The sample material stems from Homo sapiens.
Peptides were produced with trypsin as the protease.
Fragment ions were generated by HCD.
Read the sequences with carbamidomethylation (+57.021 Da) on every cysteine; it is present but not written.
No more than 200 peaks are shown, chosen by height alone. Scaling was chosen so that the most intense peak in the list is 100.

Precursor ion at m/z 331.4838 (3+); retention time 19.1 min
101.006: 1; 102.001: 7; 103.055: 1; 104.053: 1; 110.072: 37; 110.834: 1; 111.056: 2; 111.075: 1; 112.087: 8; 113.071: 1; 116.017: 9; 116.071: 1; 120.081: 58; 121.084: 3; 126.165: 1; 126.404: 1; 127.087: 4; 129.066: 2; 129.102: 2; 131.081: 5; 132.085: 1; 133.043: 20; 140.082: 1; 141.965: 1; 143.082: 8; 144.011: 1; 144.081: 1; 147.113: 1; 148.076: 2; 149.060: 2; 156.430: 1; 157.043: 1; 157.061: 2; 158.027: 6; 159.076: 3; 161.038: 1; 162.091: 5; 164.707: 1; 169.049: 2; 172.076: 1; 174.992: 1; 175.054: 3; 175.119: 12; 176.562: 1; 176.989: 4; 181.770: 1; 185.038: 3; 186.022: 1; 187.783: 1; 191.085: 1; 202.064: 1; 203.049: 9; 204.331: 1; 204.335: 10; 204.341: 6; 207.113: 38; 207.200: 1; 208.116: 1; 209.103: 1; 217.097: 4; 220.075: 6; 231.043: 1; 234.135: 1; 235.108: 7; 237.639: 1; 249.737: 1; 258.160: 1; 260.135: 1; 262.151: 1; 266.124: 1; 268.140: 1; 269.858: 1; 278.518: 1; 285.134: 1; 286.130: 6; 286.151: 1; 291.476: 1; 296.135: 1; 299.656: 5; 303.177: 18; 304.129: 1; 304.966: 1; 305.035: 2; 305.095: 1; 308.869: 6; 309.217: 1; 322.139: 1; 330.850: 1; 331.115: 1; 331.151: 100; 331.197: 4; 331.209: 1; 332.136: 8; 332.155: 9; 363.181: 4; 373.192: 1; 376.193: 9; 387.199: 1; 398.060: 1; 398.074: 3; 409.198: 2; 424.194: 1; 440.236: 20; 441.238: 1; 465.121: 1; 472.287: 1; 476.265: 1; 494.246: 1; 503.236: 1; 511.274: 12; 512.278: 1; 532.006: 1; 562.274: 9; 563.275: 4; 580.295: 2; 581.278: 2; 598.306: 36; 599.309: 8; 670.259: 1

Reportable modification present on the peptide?
None to report.

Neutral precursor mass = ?
The m/z less the proton mass (1.00728), all multiplied by 3, is 991.430 Da.

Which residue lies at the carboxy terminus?
Arginine [R].

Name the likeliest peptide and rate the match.
CSFSAHQR (firm)

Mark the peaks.
- immonium H, 110.07
- immonium H M+1, 111.08
- immonium R-NH3, 112.09
- immonium F, 120.08
- immonium F M+1, 121.08
- int. SA-CO, 131.08
- int. SA-CO M+1, 132.09
- a1+, 133.04
- int. SA, 159.08
- y1+, 175.12
- int. SF-CO, 207.11
- int. SF-CO M+1, 208.12
- int. AH, 209.10
- int. SF-H2O, 217.10
- a2+, 220.08
- int. SF, 235.11
- int. HQ, 266.12
- y2-NH3+, 286.15
- int. SAH, 296.14
- y5++, 299.66
- y2+, 303.18
- int. SFS-H2O, 304.13
- int. SFS, 322.14
- y6++, 373.19
- int. SAHQ, 424.19
- y3+, 440.24
- y3+ M+1, 441.24
- y4-NH3+, 494.25
- y4+, 511.27
- y4+ M+1, 512.28
- y5-H2O+, 580.30
- y5-NH3+, 581.28
- y5+, 598.31
- y5+ M+1, 599.31